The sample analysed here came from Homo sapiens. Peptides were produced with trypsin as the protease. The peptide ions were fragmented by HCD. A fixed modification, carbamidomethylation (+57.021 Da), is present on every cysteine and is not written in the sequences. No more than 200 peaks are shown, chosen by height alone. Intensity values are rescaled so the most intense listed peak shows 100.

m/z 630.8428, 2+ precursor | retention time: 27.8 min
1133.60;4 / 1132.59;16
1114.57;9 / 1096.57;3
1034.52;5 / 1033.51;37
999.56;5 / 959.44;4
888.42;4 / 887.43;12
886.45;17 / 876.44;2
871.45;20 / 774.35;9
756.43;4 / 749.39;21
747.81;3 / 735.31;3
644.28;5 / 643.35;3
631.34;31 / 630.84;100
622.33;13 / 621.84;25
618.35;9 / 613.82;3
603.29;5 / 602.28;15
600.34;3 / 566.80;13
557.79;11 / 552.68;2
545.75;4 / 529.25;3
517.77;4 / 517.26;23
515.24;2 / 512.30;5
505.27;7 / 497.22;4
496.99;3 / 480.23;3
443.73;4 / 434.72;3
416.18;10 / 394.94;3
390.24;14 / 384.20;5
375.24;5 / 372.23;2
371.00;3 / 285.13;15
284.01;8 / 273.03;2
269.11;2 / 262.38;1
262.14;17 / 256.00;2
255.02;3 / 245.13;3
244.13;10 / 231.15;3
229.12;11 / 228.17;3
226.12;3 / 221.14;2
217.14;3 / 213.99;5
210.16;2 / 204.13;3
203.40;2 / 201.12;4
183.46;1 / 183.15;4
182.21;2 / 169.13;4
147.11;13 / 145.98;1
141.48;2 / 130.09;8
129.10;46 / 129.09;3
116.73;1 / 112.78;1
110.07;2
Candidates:
  KVFHMLDKDK (very strong)
Monoisotopic mass: 1259.6696 Da; Mass error: +1.1 ppm; Intensity explained: 80%; Protein: Parvalbumin alpha (PVALB, P20472); Protein positions: 46-55; Taxon: Homo sapiens; Precursor neutral mass: 1259.671 Da; Order not fixed by the main ion series: none
Fragment ions: 630.84 = parent 2+, 129.10 = y1-H2O, 1033.51 = y8, 631.34 = parent 2+ iso1, 621.84 = parent-H2O 2+, 517.26 = y8 2+, 749.39 = y6, 871.45 = b7, 886.45 = y7, 262.14 = y2, 1132.59 = y9, 285.13 = FH internal, 390.24 = y3, 622.33 = parent-H2O 2+ iso1, 147.11 = y1, 566.80 = y9 2+, 229.12 = LD internal, 557.79 = b9 2+, 416.18 = FHM internal, 244.13 = y2-H2O, 1114.57 = b9, 618.35 = y5, 130.09 = y1-NH3, 505.27 = y4, 512.30 = b4, 1034.52 = y8 iso1, 375.24 = b3, 384.20 = VFH internal, 999.56 = b8, 756.43 = b6, 201.12 = LD-CO internal, 443.73 = y7 2+, 517.77 = y8 2+ iso1, 497.22 = HMLD internal, 600.34 = y5-H2O, 1096.57 = b9-H2O, 228.17 = b2, 643.35 = b5, 245.13 = ML internal, 217.14 = ML-CO internal, 434.72 = y7-H2O 2+, 110.07 = immonium H, 269.11 = HM internal, 372.23 = y3-H2O, 210.16 = b2-H2O